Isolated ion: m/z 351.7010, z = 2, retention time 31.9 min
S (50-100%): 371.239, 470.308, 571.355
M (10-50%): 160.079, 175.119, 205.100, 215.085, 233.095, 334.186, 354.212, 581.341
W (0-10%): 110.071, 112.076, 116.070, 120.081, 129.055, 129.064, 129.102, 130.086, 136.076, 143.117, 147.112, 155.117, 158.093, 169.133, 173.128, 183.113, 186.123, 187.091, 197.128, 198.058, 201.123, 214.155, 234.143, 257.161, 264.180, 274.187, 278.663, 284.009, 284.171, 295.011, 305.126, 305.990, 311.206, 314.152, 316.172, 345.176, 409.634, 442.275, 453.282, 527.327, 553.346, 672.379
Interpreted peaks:
175.119,y1 +R
274.187,y2 +V
371.239,y3 +P
470.308,y4 +V
571.355,y5 +T
233.095,b2 +MT
158.093,y1-NH3
257.161,y2-NH3
354.212,y3-NH3
453.282,y4-NH3
553.346,y5-H2O
215.085,b2-H2O
314.152,b3-H2O
205.100,a2
169.133,internal VP-CO
173.128,internal TV-CO
183.113,internal TV-H2O
197.128,internal VP
201.123,internal TV
Candidate sequences:
1. MTVPVR - very strong
Theoretical neutral mass: 701.3894 Da
Precursor error: -2.8 ppm
Explained intensity: 72%
Order taken from the database: none

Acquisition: Derived from Homo sapiens. Proteolysis: trypsin. Fragmentation was carried out by HCD.